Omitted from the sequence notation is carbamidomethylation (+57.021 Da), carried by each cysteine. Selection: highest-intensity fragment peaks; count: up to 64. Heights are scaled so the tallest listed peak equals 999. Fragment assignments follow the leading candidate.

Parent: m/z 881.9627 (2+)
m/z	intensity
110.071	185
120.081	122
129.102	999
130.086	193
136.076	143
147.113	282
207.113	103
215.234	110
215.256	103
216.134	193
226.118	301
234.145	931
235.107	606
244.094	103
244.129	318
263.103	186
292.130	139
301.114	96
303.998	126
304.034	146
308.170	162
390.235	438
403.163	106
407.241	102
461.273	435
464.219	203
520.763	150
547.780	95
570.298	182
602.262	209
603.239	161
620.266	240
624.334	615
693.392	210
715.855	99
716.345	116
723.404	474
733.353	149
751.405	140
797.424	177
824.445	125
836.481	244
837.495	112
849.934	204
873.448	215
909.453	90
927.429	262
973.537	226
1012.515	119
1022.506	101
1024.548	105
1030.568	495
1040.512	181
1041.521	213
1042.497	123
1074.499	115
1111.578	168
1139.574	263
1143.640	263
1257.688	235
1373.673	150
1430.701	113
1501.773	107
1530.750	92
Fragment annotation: imm H (110.071) | imm F (120.081) | y1-H2O (129.102) | y1-NH3 (130.086) | imm Y (136.076) | y1 (147.113) | y2-H2O (216.134) | y2 (234.145) | a2 (235.107) | internal DK (244.129) | b2 (263.103) | internal YAG (292.130) | internal LGH (308.170) | y4 (390.235) | internal GHIV (407.241) | y5 (461.273) | b8++ (464.219) | b9++ (520.763) | b10++ (570.298) | b5-H2O (602.262) | b5-NH3 (603.239) | b5 (620.266) | y6 (624.334) | y13++ (693.392) | b13++ (715.855) | y7 (723.404) | b6 (733.353) | y15++ (824.445) | y8 (836.481) | precursor-NH3++ (873.448) | b8 (927.429) | y9 (973.537) | a9 (1012.515) | b9-H2O (1022.506) | y10 (1030.568) | b9 (1040.512) | b9 13C (1041.521) | b10 (1139.574) | y11 (1143.640) | y12 (1257.688) | b12 (1373.673) | b13 (1430.701)
Plausible peptides:
  DFDKNLGHIVYAGVSK: 99%
Modifications: none
Formula: C80H123N21O24
Theoretical neutral mass: 1761.9050 Da
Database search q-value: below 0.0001
Source protein: Phosphoribosylamine--glycine ligase (purD, A0AAI8QGD7)
Residues: 356-371
Protein's organism: Helicobacter cinaedi
Residues the ladder does not order: none

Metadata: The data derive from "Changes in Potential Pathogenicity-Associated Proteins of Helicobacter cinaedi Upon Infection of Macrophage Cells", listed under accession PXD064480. Species of origin: Helicobacter cinaedi CCUG 18818 = ATCC BAA-847. Proteome of Helicobacter cinaedi strain BAA-847 was profiled under standard culture conditions and after 24 h infection of M1-type macrophages derived from donor blood, to find proteins linked to pathogenicity and foam cell formation. Sample details: strain: ATCC BAA-847. The sample was digested using trypsin. MS used: Q Exactive HF.